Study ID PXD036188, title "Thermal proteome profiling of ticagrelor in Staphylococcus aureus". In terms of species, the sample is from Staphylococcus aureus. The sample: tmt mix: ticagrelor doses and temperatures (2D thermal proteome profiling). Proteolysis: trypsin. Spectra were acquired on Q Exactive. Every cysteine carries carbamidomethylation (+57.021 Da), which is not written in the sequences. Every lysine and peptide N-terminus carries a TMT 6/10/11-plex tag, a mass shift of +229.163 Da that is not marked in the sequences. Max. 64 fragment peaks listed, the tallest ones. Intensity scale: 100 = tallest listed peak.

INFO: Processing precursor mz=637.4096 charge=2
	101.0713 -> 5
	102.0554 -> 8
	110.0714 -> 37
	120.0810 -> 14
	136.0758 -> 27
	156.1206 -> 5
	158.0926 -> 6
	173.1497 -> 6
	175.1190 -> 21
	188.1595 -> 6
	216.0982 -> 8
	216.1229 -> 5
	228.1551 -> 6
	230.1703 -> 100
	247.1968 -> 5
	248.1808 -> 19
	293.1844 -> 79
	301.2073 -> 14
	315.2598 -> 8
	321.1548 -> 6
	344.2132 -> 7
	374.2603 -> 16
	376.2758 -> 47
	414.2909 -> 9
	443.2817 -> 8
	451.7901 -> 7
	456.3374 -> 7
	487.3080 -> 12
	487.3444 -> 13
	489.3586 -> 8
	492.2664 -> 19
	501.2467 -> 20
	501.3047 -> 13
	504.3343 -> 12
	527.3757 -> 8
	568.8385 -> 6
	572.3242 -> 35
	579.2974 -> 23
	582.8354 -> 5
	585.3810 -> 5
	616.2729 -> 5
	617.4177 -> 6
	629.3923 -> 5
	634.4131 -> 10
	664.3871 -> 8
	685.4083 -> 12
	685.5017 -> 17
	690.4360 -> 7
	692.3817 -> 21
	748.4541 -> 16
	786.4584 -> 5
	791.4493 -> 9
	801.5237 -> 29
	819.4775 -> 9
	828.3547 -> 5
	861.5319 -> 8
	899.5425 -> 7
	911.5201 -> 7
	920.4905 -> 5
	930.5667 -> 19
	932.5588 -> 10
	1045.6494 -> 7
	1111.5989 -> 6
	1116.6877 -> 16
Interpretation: AILLEEK
Confidence in the match: highly likely
Modified residues: only the fixed ones | Calculated monoisotopic mass: 1272.8059 Da | Precursor error: -1.0 ppm | Share of listed intensity explained: 22% | Precursor neutral mass: 1272.805 Da
Peak labels: 102.0554: imm(E), 230.1703: intact tag, 301.2073: b1, 376.2758: y1, 414.2909: b2, 487.3080: y6^2, 527.3757: b3